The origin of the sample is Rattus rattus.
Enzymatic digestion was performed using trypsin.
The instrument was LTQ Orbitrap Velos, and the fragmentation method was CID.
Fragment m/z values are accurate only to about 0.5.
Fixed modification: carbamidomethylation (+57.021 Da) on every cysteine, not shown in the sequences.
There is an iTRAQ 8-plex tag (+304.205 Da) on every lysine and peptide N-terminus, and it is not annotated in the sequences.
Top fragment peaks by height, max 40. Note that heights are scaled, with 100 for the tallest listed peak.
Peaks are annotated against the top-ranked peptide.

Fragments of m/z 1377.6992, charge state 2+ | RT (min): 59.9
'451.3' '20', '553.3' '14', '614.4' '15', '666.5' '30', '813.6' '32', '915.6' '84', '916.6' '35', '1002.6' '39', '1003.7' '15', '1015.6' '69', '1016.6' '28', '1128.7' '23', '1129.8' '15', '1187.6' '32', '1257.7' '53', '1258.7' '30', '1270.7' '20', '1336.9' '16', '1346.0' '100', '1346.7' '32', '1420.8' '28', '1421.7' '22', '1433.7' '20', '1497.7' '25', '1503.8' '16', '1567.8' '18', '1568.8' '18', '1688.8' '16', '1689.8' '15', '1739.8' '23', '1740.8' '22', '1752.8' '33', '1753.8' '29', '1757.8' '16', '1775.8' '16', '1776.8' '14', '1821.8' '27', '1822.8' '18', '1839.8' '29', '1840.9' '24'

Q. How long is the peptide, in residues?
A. Number of residues: 18.

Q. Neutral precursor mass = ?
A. 2753.384 Da. Working: subtract the proton mass 1.00728 from the m/z, then multiply by 2.

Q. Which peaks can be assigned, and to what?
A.
y1 +K	451.3
y2 +Y	614.4
y5 +PGF	915.6
y6 +S	1002.6
y8 +GQ	1187.6
y10 +YM[+15.9949]	1497.7
y12 +LE	1739.8
b2 +TF	553.3
b3 +I	666.5
b4 +F	813.6
b6 +SD	1015.6
b7 +L	1128.7
b8 +E	1257.7
b9 +Y	1420.8
b10 +M[+15.9949]	1567.8
b12 +GQ	1752.8
b13 +S	1839.8
b13-H2O	1821.8
y5 M+1	916.6
y6 M+1	1003.7
b6 M+1	1016.6
b7 M+1	1129.8
b8 M+1	1258.7
b9 M+1	1421.7
b10 M+1	1568.8
y12 M+1	1740.8
b12 M+1	1753.8
b13 M+1	1840.9

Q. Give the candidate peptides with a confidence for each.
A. TFIFSDLEYM[+15.9949]GQSPGFYK [high]

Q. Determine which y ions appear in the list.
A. y1, y2, y5, y6, y8, y10 and y12.